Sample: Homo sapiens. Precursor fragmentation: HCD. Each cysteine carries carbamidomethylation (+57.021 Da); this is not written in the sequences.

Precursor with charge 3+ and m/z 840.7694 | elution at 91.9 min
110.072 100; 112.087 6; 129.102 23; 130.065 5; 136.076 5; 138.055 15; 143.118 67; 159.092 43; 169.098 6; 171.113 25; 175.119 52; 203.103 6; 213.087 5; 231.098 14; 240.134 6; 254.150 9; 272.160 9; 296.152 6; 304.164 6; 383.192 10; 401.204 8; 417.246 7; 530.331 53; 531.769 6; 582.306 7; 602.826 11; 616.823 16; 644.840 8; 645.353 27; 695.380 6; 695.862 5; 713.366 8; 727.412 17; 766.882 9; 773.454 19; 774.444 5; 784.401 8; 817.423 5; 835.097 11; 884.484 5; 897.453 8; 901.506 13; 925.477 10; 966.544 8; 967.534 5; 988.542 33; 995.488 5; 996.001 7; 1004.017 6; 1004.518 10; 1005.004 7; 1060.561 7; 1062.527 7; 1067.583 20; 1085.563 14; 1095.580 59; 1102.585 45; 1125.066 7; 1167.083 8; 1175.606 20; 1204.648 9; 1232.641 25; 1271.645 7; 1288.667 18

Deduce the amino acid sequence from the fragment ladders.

Given a precursor m/z of 840.7694 and a charge of 3+, the neutral mass equals 2519.286 Da.

Take water plus a proton (19.018) as the start and read the y series from the C-terminus:
y1 175.119: +156.101 = R
y2 304.164: +129.045 = E
y3 417.246: +113.082 = L/I
y4 530.331: +113.085 = L/I
y5 645.353: +115.022 = D
y6 773.454: +128.101 = K
y7 901.506: +128.052 = Q
y8 988.542: +87.036 = S
y9 1102.585: +114.043 = N
y10 1288.667: +186.082 = W
What is left from the last y ion to MH+: 1231.63 = a gap that this step does not resolve

From the N-terminus, the b series, with one proton (1.007) as its origin:
b2 171.113: +170.106 = a gap (could be A + V, or G + L/I, in either order)
b3 272.160: +101.047 = T
b4 401.204: +129.044 = E
b(n) 727.412: +326.208 = a gap that this step does not resolve
b(n) 966.544: +239.132 = a gap that this step does not resolve
b(n) 1095.580: +129.036 = E
b(n) 1232.641: +137.061 = H

Together the steps give [gap 170.106]TE[gap 326.208][gap 239.132]EHWNSQKDLLER, with each open stretch written as its mass. L is written for L/I.

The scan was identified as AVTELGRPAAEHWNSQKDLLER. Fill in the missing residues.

- AV: calculated 170.106, observed 170.106
- LGR: calculated 326.207, observed 326.208
- PAA: calculated 239.127, observed 239.132
Calculated mass 2519.288 Da; observed 2519.286 Da.

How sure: confident
Matched peaks:
110.072 → imm H
112.087 → imm R-NH3
143.118 → a2
159.092 → imm W
169.098 → int. PA
171.113 → b2
175.119 → y1
203.103 → int. TE-CO
213.087 → int. TE-H2O
231.098 → int. TE
240.134 → int. PAA
254.150 → b3-H2O
272.160 → b3
304.164 → y2
383.192 → b4-H2O
401.204 → b4
417.246 → y3
530.331 → y4
616.823 → b12 2+
644.840 → y10 2+
645.353 → y5
713.366 → y11 2+
727.412 → b7
766.882 → b14 2+
773.454 → y6
835.097 → precursor-NH3 3+
884.484 → y7-NH3
897.453 → y15 2+
901.506 → y7
966.544 → b10
988.542 → y8
995.488 → y17-NH3 2+
996.001 → b18 2+
1004.017 → y17 2+
1004.518 → y17 2+ 13C
1060.561 → y18 2+
1067.583 → a11
1085.563 → y9-NH3
1095.580 → b11
1102.585 → y9
1125.066 → y19 2+
1167.083 → y20-NH3 2+
1175.606 → y20 2+
1204.648 → a12
1232.641 → b12
1271.645 → y10-NH3
1288.667 → y10